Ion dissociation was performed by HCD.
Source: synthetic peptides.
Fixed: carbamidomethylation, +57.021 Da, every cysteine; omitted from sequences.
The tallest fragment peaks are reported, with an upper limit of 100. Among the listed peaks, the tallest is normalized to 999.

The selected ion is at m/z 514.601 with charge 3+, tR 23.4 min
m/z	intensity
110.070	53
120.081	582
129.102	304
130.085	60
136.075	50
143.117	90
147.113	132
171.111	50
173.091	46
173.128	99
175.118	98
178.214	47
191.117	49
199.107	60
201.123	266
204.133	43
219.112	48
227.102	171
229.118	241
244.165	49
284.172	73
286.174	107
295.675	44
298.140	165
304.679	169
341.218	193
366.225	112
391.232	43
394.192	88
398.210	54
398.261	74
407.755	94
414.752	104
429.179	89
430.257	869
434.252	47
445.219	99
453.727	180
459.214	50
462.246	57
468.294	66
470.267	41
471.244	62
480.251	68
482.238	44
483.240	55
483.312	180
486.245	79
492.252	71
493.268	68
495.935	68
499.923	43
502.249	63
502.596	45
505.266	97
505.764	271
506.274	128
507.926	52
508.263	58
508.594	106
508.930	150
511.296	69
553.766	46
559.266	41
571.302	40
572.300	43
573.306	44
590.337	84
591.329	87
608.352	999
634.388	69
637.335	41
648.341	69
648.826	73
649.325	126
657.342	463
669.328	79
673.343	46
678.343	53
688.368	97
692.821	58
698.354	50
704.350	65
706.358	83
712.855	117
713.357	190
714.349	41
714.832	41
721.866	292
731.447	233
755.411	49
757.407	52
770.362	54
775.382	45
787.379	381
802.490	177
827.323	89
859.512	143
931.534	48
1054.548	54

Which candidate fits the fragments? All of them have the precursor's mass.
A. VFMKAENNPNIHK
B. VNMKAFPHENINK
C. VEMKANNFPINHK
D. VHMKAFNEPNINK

Choose C, VEMKANNFPINHK. b and y ions matched: 11 for A, 3 for B, 16 for C and 3 for D.

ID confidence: near certain, 99%
Marked peaks:
y1	147.113
y2	284.172
y3	398.210
y4	511.296
y5	608.352
y5^2+	304.679
y6	755.411
y8^2+	492.252
y9	1054.548
y11^2+	657.342
y12^2+	721.866
b2	229.118
b6	673.343
b7	787.379
b7^2+	394.192
b12^2+	698.354
y1-H2O	129.102
y1-NH3	130.085
y5-NH3	591.329
y11-NH3^2+	648.826
y12-H2O^2+	712.855
y12-NH3^2+	713.357
b7-NH3	770.362
b8-NH3^2+	459.214
a2	201.123
precursor-H2O^3+	508.594
precursor-NH3^3+	508.930
int(MKAN)	445.219
int(PINH)	462.246
H immonium	110.070
F immonium	120.081